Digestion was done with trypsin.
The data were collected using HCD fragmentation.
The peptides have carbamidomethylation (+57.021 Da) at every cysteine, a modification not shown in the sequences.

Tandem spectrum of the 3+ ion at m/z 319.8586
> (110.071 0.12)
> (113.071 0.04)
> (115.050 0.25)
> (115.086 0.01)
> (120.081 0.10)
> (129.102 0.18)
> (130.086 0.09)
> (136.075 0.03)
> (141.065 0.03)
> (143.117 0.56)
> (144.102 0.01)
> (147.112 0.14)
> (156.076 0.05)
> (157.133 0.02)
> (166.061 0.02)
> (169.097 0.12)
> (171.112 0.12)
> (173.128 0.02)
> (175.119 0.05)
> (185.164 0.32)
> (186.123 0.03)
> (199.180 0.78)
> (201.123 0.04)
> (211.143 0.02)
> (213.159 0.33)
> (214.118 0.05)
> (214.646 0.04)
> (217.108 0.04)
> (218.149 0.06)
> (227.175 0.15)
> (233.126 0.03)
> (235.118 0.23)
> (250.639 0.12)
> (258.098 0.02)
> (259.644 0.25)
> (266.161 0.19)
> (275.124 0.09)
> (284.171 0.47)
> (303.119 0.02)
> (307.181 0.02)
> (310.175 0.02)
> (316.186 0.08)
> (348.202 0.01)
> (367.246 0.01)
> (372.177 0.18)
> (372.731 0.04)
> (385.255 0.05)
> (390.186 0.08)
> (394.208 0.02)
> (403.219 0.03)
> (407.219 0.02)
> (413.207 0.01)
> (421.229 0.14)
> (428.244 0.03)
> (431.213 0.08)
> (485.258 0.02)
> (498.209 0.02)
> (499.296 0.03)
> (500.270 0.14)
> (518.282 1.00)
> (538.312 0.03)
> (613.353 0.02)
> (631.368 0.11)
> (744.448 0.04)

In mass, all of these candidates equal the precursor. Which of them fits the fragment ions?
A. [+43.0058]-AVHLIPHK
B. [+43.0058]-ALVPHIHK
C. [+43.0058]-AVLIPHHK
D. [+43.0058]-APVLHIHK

Result: C, [+43.0058]-AVLIPHHK. Matched b and y ions by option: 6 for A, 5 for B, 11 for C and 3 for D.

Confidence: 0.99
Matched peaks: 147.112 [y1] | 284.171 [y2] | 421.229 [y3] | 518.282 [y4] | 259.644 [y4++] | 631.368 [y5] | 316.186 [y5++] | 744.448 [y6] | 372.731 [y6++] | 115.050 [b1] | 214.118 [b2] | 129.102 [y1-H2O] | 130.086 [y1-NH3] | 266.161 [y2-H2O] | 403.219 [y3-H2O] | 500.270 [y4-H2O] | 186.123 [a2] | 348.202 [int(IPH)] | 372.177 [int(PHH)] | 485.258 [int(IPHH)] | 110.071 [imm. H]